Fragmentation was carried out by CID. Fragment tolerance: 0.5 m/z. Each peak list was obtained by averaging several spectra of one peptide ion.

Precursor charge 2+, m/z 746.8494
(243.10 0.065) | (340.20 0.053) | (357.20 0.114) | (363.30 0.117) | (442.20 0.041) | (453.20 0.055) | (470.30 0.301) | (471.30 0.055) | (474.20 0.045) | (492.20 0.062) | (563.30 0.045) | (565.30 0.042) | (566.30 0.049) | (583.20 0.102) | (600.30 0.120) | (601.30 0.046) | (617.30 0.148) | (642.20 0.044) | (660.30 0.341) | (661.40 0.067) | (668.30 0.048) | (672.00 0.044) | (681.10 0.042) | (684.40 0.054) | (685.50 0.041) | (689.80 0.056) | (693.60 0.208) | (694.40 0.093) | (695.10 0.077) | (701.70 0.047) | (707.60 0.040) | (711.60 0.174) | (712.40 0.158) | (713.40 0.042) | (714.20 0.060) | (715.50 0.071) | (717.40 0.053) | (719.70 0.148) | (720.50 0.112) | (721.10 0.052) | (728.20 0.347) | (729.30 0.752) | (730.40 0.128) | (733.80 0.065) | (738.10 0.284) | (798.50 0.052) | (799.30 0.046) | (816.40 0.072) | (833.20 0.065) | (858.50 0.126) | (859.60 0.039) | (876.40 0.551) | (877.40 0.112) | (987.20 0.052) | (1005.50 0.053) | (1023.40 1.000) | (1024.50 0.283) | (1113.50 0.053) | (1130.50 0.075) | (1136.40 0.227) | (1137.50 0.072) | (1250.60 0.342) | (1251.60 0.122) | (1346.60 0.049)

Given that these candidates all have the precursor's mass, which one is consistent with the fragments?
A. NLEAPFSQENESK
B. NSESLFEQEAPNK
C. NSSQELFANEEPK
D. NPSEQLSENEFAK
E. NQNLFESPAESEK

E: NQNLFESPAESEK. Looking at matched b and y ions, we get 7 for A, 2 for B, 4 for C, 2 for D and 16 for E.

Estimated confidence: 99%
Explained peaks:
- 1023.40: y9
- 729.30: b6-NH3 or y7-H2O
- 876.40: y8
- 1250.60: y11
- 660.30: y6
- 470.30: b4
- 738.10: precursor-H2O^2+
- 1024.50: y9 13C
- 1136.40: y10
- 617.30: b5
- 1251.60: y11 13C
- 600.30: b5-NH3
- 363.30: y3
- 357.20: b3
- 877.40: y8 13C
- 1130.50: b10
- 1137.50: y10 13C
- 816.40: b7-NH3
- 661.40: y6 13C
- 243.10: b2
- 492.20: y4
- 689.80: y12^2+
- 471.30: b4 13C
- 453.20: b4-NH3
- 1005.50: y9-H2O
- 340.20: b3-NH3
- 1113.50: b10-NH3
- 1346.60: b12
- 601.30: b5-NH3 13C
- 563.30: y5
- 474.20: y4-H2O
- 442.20: a4